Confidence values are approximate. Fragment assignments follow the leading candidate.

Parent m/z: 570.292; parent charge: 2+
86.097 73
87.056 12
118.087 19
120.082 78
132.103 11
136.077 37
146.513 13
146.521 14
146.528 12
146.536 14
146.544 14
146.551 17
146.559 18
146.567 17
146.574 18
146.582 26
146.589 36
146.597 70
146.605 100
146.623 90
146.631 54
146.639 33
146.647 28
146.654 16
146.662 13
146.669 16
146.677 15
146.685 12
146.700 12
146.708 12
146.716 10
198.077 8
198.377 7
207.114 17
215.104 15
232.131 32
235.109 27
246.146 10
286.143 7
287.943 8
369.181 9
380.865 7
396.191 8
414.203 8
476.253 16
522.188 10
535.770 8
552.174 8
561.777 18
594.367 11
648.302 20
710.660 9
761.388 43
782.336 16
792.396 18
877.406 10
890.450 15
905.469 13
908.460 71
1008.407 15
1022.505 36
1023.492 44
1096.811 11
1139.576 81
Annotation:
m/z 118.087: y1 +V
m/z 232.131: y2 +N
m/z 792.396: y8
m/z 905.469: y9 +L
m/z 235.109: b2 +YA
m/z 476.253: b5 +LGA
m/z 648.302: b7 +GD
m/z 761.388: b8 +L
m/z 908.460: b9 +F
m/z 1022.505: b10 +N
m/z 215.104: y2-NH3
m/z 890.450: b9-H2O
m/z 207.114: a2
m/z 561.777: prec-NH3 2+
m/z 1139.576: prec
m/z 286.143: internal GDL
m/z 86.097: L/I immonium
m/z 87.056: N immonium
m/z 120.082: F immonium
m/z 136.077: Y immonium
Likeliest peptide: YALGAGDLFNV
Posterior probability: 0.99
Modifications: none
Chemical formula: C53H78N12O16
Intensity explained: 42%
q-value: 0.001
Stretches of unproven order: Y1-A2, G4-A5, G6-D7

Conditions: Species sampled: Homo sapiens. The sample: run type: fraction series; strain: SK-N-MC expressing HLA-A*02:01; material: cells; health: Ewing sarcoma; treatment: untreated; extract: HLA class I peptides (bb7.2 immunoprecipitation); fraction: 4. Take into account that no protease digestion was applied to these peptides. Acquisition was done on Orbitrap Fusion.